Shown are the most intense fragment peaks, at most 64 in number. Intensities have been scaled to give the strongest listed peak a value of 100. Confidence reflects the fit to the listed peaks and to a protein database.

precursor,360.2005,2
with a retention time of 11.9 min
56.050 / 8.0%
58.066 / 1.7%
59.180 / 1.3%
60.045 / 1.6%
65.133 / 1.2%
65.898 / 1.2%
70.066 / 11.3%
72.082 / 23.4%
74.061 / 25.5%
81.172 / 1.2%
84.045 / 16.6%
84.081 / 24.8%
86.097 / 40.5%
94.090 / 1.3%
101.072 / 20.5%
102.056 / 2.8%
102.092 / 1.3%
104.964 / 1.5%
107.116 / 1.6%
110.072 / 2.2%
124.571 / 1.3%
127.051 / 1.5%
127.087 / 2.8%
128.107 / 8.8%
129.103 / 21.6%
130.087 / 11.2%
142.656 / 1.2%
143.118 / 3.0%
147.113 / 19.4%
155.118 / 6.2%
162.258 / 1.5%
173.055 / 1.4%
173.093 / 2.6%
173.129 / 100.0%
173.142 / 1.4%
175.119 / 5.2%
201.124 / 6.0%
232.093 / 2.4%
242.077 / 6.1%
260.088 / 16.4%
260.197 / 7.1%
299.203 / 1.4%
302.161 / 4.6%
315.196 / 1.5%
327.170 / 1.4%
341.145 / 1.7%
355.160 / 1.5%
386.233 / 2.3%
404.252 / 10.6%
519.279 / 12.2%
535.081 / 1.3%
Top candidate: TVDGSIK
Probability: 90%
Precursor error: +0.5 ppm | Cleavages seen: 4 of 6 | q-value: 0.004
Fragment annotation: {"immonium S": 60.045, "immonium V": 72.082, "a1": 74.061, "immonium K-NH3": 84.081, "immonium L/I": 86.097, "y1-H2O": 129.103, "y1-NH3": 130.087, "y1": 147.113, "internal-DG": 173.055, "a2": 173.129, "b2": 201.124, "internal-DGS-H2O": 242.077, "internal-DGS": 260.088, "y2": 260.197, "b4-H2O": 355.160, "y4": 404.252, "y5": 519.279}

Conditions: Sample species: Arabidopsis thaliana. The study follows Arabidopsis seed germination over 72 hours, from dry seed through 24, 36, 48, 60 and 72 hours after imbibition. It focuses on the heat-stable proteome, including late embryogenesis abundant proteins, alongside primary metabolites. Three biological replicates per time point were used for proteomics. Heat-stable protein fraction (95 °C, 10 min); filter-aided urea digestion with trypsin/Lys-C; C18 desalting; nanoLC on a PepMap C18 25 cm column with a 120 min gradient; Q Exactive HF, data-dependent top-10 positive-mode acquisition. Conditions of this sample: strain: Col-0; genotype: wild type; extract: heat-stable protein fraction. Proteins were proteolysed with trypsin. Spectra were acquired by HCD fragmentation; the instrument was Q Exactive HF.